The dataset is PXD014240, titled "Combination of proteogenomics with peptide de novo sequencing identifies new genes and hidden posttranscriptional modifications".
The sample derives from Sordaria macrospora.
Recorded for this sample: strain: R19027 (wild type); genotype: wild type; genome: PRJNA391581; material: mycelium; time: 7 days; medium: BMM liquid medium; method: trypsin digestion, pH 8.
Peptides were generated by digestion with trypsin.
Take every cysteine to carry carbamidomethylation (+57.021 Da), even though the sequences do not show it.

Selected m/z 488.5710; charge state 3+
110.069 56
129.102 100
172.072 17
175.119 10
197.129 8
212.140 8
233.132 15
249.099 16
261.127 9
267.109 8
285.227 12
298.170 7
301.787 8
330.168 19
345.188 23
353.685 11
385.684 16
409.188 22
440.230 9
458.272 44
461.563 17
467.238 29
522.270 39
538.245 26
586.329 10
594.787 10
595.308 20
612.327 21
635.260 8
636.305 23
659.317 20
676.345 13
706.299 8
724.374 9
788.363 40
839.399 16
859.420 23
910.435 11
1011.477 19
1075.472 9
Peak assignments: 175.12 = y1 +R | 409.19 = y3 +M[Oxidation]S | 522.27 = y4 +L | 659.32 = y5 +H | 330.17 = y5(2+) | 788.36 = y6 +E | 1075.47 = y9 +TAD | 538.25 = y9(2+) | 594.79 = y10(2+) +L | 676.35 = b6 | 345.19 = y3-CH4SO | 458.27 = y4-CH4SO | 298.17 = y5-CH4SO(2+) | 724.37 = y6-CH4SO | 385.68 = y6-H2O(2+) | 839.40 = y7-CH4SO | 910.44 = y8-CH4SO | 212.14 = b2-CH4SO | 467.24 = precursor-CH4SO(3+) | 110.07 = H immonium
Call: KM[Oxidation]LTADEHLM[Oxidation]SR
Match confidence: near certain, 99%
Modifications: oxidation on M2 and oxidation on M10
Formula: C59H102N18O21S2
Monoisotopic mass: 1462.6908 Da
Error: +0.2 ppm
Intensity explained: 54%
Bonds covered: 7 of 11
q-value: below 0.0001
Species: Sordaria macrospora
Observed mass: 1462.691 Da